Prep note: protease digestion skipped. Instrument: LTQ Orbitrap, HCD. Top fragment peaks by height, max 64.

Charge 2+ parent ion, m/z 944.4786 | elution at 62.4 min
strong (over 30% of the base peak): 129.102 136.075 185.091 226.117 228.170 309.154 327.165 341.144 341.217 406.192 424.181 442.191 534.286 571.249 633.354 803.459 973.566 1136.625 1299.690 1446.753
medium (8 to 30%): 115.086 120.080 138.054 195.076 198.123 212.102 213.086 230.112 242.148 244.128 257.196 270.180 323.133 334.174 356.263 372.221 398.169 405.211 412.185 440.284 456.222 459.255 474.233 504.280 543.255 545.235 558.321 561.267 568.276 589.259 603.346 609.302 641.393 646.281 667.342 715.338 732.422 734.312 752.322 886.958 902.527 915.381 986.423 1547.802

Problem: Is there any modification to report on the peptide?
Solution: No.

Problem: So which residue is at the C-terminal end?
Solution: The residue is glycine (G).

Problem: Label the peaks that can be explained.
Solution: 406.192 -> y4 | 534.286 -> y5 +K | 633.354 -> y6 +V | 732.422 -> y7 +V | 803.459 -> y8 +A | 902.527 -> y9 +V | 973.566 -> y10 +A | 1136.625 -> y11 +Y | 1299.690 -> y12 +Y | 1446.753 -> y13 +F | 1547.802 -> y14 +T | 886.958 -> y16²⁺ +PQ | 213.086 -> b2 +DP | 341.144 -> b3 +Q | 442.191 -> b4 +T | 589.259 -> b5 +F | 752.322 -> b6 +Y | 915.381 -> b7 +Y | 986.423 -> b8 +A | 195.076 -> b2-H2O | 323.133 -> b3-H2O | 424.181 -> b4-H2O | 571.249 -> b5-H2O | 734.312 -> b6-H2O | 185.091 -> a2 | 561.267 -> a5 | 198.123 -> int PQ-CO | 212.102 -> int QT-H2O | 226.117 -> int PQ | 228.170 -> int VK | 230.112 -> int QT | 242.148 -> int AVA | 244.128 -> int KD | 257.196 -> int KK | 270.180 -> int VAV | 309.154 -> int PQT-H2O | 327.165 -> int PQT | 334.174 -> int YAV | 341.217 -> int AVAV | 356.263 -> int VKK | 372.221 -> int KKD | 398.169 -> int YYA | 405.211 -> int YAVA | 412.185 -> int TFY | 459.255 -> int KKDS | 474.233 -> int PQTF | 545.235 -> int FYYA | 120.080 -> imm. F | 136.075 -> imm. Y

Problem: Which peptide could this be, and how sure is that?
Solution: {"DPQTFYYAVAVVKKDSG": "firm"}

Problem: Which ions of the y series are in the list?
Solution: y4, y5, y6, y7, y8, y9, y10, y11, y12, y13, y14 and y16.